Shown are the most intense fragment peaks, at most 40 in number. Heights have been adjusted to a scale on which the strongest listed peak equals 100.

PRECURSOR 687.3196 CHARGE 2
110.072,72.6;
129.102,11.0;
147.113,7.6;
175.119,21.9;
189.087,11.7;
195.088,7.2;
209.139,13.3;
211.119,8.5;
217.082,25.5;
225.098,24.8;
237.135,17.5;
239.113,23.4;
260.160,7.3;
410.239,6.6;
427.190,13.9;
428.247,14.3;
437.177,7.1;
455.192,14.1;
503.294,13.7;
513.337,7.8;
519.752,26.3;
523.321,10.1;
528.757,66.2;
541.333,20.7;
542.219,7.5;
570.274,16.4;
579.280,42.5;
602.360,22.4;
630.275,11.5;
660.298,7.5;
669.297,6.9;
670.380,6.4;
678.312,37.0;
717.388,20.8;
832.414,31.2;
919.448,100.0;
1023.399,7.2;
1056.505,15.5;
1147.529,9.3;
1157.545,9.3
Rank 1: SETHSDDVTQVR - 0.99
Mass error: +2.0 ppm | Cleavages seen: 8 of 11 | Protein: WD repeat-containing protein 89 (WDR89, Q96FK6) | Location: 166-177 | Taxon: Homo sapiens
Assignments:
110.072	immonium H
175.119	y_1
189.087	a_2
211.119	internal TH-CO
217.082	b_2
225.098	internal HS
239.113	internal TH
427.190	a_4
428.247	internal VTQV
437.177	b_4-H2O
455.192	b_4
503.294	y_4
519.752	y_9-H2O++
528.757	y_9++
542.219	b_5
570.274	y_10-H2O++
579.280	y_10++
602.360	y_5
678.312	precursor-H2O++
717.388	y_6
832.414	y_7
919.448	y_8
1056.505	y_9
1157.545	y_10

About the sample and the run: The biological source of the sample is Homo sapiens. Recorded for this sample: material: peripheral blood mononuclear cell nuclear extract; treatment: none (nuclear proteome); extract: nuclear extract, FASP digest; method: label-free, UPS2 spike-in. The data were collected using HCD fragmentation.